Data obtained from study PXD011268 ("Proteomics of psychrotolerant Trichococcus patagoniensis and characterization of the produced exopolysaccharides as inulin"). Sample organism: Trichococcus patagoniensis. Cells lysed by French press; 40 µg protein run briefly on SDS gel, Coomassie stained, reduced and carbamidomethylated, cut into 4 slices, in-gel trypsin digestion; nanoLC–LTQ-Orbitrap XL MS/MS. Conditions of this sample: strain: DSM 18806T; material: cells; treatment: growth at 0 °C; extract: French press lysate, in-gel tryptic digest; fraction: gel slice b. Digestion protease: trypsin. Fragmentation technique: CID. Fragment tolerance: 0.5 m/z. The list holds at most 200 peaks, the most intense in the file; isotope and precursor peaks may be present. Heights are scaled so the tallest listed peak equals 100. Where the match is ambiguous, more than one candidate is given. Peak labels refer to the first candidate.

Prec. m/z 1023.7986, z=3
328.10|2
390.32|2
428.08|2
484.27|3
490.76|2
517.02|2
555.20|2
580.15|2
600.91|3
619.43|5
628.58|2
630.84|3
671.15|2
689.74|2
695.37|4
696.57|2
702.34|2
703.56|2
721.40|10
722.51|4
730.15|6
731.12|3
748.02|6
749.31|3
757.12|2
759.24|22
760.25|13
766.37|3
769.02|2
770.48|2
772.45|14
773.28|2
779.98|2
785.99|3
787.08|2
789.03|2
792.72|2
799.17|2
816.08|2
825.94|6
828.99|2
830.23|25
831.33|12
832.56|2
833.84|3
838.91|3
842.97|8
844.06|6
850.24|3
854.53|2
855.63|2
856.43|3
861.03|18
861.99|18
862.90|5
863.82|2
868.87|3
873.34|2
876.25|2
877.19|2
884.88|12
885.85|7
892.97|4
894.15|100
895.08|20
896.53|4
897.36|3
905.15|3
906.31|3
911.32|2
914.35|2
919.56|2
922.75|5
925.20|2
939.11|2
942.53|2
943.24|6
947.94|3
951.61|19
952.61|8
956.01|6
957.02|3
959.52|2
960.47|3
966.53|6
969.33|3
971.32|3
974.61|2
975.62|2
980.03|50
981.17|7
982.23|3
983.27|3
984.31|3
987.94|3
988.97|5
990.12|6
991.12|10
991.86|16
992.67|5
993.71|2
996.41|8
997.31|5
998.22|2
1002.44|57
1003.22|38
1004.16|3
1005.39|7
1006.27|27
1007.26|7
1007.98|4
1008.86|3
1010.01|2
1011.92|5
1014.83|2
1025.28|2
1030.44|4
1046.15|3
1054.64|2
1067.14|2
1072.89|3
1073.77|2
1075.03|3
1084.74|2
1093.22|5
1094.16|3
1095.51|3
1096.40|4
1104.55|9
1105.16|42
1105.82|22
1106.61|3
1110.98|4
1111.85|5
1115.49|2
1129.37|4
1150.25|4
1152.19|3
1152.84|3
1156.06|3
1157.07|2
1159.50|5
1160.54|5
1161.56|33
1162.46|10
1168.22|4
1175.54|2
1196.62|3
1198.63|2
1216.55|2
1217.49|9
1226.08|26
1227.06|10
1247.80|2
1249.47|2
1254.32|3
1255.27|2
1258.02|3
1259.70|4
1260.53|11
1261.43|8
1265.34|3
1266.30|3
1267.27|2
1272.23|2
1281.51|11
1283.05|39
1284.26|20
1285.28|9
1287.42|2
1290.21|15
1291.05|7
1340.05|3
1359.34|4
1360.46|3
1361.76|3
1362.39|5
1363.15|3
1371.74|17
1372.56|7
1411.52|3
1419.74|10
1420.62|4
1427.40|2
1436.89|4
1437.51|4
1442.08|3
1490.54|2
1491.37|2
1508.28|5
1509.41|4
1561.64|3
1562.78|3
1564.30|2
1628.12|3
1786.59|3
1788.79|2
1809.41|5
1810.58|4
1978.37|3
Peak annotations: 894.15 y16++, 980.03 y18++, 1105.16 y20++, 1161.56 y21++, 1006.27 b8-H2O, 1226.08 y22++, 830.23 y8, 759.24 y7, 951.61 y17++, 1371.74 y24++, 1290.21 y23++, 772.45 y14-H2O++, 760.25 y7 isotope, 831.33 y8 isotope, 884.88 y16-H2O++, 1260.53 y12, 1281.51 y23-NH3++ or y23-H2O++, 1419.74 b25++, 1217.49 y22-NH3++ or y22-H2O++, 996.41 a8, 1261.43 y12 isotope, 943.24 y9, 1159.50 y11, 1030.44 y10, 1561.64 y14, 1562.78 y14 isotope, 555.20 y5, 702.34 y6
Match: TPEYQELYSGDPQW(ox)VTESIAGM(ox)AHDGR
Confidence: high, 85%
Lower-ranked matches: something unlisted, very low, 15%
PTMs: oxidation on W14 and oxidation on M22; Formula: C132H193N35O48S; Matched intensity: 39%; Species: Trichococcus patagoniensis